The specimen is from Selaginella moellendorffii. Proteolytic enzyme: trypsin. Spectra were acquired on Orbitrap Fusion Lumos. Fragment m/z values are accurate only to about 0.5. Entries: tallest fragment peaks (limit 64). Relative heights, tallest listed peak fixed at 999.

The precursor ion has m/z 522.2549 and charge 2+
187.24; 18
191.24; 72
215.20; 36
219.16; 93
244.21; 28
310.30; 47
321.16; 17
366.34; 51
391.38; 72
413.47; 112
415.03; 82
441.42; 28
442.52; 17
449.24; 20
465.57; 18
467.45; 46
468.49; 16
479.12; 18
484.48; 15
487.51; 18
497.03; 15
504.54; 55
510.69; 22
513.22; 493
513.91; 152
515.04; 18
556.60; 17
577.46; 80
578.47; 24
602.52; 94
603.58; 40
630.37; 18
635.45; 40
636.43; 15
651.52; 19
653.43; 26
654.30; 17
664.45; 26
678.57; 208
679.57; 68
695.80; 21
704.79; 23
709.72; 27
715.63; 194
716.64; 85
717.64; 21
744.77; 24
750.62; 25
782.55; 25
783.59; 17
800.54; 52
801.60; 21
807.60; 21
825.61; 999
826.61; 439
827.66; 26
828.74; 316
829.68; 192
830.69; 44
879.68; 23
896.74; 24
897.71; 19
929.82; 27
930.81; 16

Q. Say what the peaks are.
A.
y2 +PK 244.21
y3 +F 391.38
y4 +W 577.46
y5 +T 678.57
y6 +F 825.61
y6^2 413.47
b2 +SM 219.16
b3 +F 366.34
b4 +T 467.45
b5 +W 653.43
b6 +F 800.54
y6-18 807.60
b5-18 635.45
b6-18 782.55
b7-18 879.68
a2 191.24
precursor-18^2 513.22
b4 13C 468.49
y4 13C 578.47
b5-18 13C 636.43
y5 13C 679.57
b6-18 13C 783.59
b6 13C 801.60
y6 13C 826.61

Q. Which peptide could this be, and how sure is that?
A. SMFTWFPK (0.99)

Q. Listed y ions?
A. y2, y3, y4, y5 and y6.